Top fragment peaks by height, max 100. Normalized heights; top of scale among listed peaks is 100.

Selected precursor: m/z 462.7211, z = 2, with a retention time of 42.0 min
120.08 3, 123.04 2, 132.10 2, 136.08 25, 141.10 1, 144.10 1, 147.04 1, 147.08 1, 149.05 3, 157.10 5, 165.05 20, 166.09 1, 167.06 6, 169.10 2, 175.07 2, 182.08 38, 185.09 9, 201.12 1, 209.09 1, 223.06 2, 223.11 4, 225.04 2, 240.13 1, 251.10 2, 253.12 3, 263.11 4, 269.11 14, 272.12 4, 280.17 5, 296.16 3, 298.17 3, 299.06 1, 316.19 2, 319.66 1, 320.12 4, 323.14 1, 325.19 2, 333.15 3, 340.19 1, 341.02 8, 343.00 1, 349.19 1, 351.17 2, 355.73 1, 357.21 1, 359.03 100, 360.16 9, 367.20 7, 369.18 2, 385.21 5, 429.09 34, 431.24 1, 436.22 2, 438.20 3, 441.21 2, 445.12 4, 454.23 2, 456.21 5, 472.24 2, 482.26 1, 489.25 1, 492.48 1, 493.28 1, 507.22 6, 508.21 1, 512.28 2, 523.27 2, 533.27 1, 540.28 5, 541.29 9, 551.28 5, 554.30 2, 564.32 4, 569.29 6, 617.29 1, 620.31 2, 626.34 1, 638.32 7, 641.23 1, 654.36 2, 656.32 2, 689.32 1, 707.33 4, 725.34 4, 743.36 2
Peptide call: SPSPSLSSY
Probability correct: 99%
Formula: C40H61N9O16 | Theoretical neutral mass: 923.4236 Da | Precursor mass error: +4.3 ppm | Bonds covered: 7 of 8 | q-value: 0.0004 | From protein: SH2 domain-containing protein 3C (SH2D3C, Q8N5H7) | Species: Homo sapiens
Peaks accounted for: 136.08: imm(Y), 157.10: a2, 182.08: y1, 185.09: b2, 251.10: y2-H2O, 269.11: y2, 272.12: b3, 280.17: internal PSL-H2O, 298.17: internal PSL, 351.17: b4-H2O, 369.18: b4, 385.21: internal SPSL, 438.20: b5-H2O, 456.21: b5, 472.24: internal PSLSS, 482.26: internal PSPSL, 551.28: b6-H2O, 569.29: b6, 638.32: b7-H2O, 656.32: b7, 743.36: b8

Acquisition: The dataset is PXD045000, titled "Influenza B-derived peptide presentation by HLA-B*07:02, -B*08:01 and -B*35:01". In terms of species, the sample is from Homo sapiens. Take into account that no protease digestion was applied to these peptides. These spectra were measured on Q Exactive.